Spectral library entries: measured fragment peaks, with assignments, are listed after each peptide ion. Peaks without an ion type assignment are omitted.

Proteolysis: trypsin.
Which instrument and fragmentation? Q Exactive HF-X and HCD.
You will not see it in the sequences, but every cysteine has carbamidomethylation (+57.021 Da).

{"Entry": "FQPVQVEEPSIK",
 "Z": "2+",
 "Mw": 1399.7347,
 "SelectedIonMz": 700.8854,
 "productMz": [101.073, 120.083, 129.104, 147.115, 169.136, 197.131, 259.112, 276.136, 325.192, 444.288, 456.252, 563.319, 573.332, 682.350, 801.445, 912.487, 929.507, 1028.571, 1125.630],
 "height": [4292, 9999, 880, 1193, 3386, 2544, 2696, 5833, 2492, 3493, 599, 5566, 1085, 1264, 2241, 1040, 3220, 1012, 9410],
 "assignment": ["imm. Q", "imm. F", "y(1)-H2O", "y(1)", "int. PV-CO", "int. PV", "b(2)-NH3", "b(2)", "int. QPV", "y(4)", "y(8)-H2O(2+)", "y(10)(2+)", "y(5)", "int. PVQVEE", "y(7)", "y(8)-NH3", "y(8)", "y(9)", "y(10)"]}
Probability: 0.99

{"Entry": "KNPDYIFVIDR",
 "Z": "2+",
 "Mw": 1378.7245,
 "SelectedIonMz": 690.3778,
 "productMz": [120.083, 175.122, 226.122, 243.149, 569.311, 649.375, 925.527, 1120.582, 1137.609, 1234.624, 1251.661],
 "height": [9999, 2975, 1635, 1559, 685, 1302, 1190, 6441, 5877, 834, 987],
 "assignment": ["imm. F", "y(1)", "b(2)-NH3", "b(2)", "y(9)(2+)", "y(5)", "y(7)", "y(9)-NH3", "y(9)", "y(10)-NH3", "y(10)"]}
Probability: 0.99

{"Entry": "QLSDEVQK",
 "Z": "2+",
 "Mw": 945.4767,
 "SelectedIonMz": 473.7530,
 "productMz": [101.073, 129.104, 130.088, 147.115, 214.158, 224.143, 225.126, 258.148, 275.175, 332.113, 374.245, 464.747, 503.289, 555.250, 618.318, 654.314, 705.351],
 "height": [1634, 4338, 2582, 4524, 3524, 1203, 1631, 2739, 1901, 1761, 1610, 9999, 2454, 2101, 2065, 1748, 7357],
 "assignment": ["a(1)", "y(1)-H2O", "y(1)-NH3", "y(1)", "a(2)", "b(2)-H2O", "b(2)-NH3", "y(2)-NH3", "y(2)", "int. SDE", "y(3)", "precursor-H2O(2+)", "y(4)", "b(5)-H2O", "y(5)", "b(6)-H2O", "y(6)"]}
Probability: 0.99

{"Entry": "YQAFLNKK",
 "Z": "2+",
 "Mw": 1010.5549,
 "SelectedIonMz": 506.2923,
 "productMz": [120.083, 129.104, 130.088, 136.078, 147.115, 219.115, 243.149, 275.106, 275.211, 292.133, 363.171, 389.256, 416.247, 502.342, 649.413, 720.451, 831.481, 848.515],
 "height": [900, 2663, 566, 9999, 1069, 408, 802, 1188, 633, 2881, 698, 806, 1189, 603, 1271, 5107, 971, 470],
 "assignment": ["imm. F", "y(1)-H2O", "y(1)-NH3", "imm. Y", "y(1)", "int. AF", "int. NK", "b(2)-NH3", "y(2)", "b(2)", "b(3)", "y(3)", "y(7)-NH3(2+)", "y(4)", "y(5)", "y(6)", "y(7)-NH3", "y(7)"]}
Probability: 0.99